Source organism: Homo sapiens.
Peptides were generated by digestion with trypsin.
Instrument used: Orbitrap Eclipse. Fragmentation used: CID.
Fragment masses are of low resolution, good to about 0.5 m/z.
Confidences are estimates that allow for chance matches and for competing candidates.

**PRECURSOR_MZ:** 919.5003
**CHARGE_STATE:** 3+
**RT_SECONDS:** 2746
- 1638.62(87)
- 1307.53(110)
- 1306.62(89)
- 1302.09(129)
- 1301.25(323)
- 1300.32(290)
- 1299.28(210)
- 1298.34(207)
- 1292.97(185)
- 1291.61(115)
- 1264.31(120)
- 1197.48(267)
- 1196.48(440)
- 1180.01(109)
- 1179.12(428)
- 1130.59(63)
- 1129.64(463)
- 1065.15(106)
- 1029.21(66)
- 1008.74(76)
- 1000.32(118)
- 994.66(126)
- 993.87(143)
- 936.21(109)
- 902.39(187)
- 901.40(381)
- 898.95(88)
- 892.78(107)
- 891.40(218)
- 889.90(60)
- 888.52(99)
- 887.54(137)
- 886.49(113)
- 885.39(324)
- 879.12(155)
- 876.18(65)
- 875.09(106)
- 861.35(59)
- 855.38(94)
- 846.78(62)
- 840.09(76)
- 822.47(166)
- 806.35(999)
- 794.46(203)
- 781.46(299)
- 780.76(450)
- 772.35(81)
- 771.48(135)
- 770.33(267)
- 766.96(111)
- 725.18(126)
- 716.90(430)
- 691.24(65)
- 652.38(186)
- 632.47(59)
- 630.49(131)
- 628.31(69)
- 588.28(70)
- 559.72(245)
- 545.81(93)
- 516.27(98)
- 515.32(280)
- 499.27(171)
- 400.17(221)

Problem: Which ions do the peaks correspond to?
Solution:
1129.64: b16²⁺
780.76: b9²⁺
1196.48: y11
716.90: b8²⁺
1179.12: b17²⁺
885.39: y8
770.33: y7
1197.48: y11 13C
559.72: b5²⁺
400.17: y3
891.40: b3
794.46: b2
652.38: b7²⁺
499.27: y4
879.12: b11²⁺
993.87: b13²⁺
771.48: y7 13C
1000.32: y9
1291.61: b19²⁺
886.49: y8 13C
1307.53: y12-NH3
1065.15: b15²⁺
1638.62: y15
588.28: b6²⁺
628.31: y5

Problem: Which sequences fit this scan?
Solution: [TMTpro]-GK[TMTpro]PNIGQEQPVDDAAEVPQR [99%]

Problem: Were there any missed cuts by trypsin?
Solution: No, none.

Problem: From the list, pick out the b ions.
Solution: b2, b3, b5, b6, b7, b8, b9, b11, b13, b15, b16, b17 and b19.

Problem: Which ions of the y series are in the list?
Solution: y3, y4, y5, y7, y8, y9, y11 and y15.

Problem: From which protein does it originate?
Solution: Protein OS-9 (OS9, Q13438), residues 379 to 398.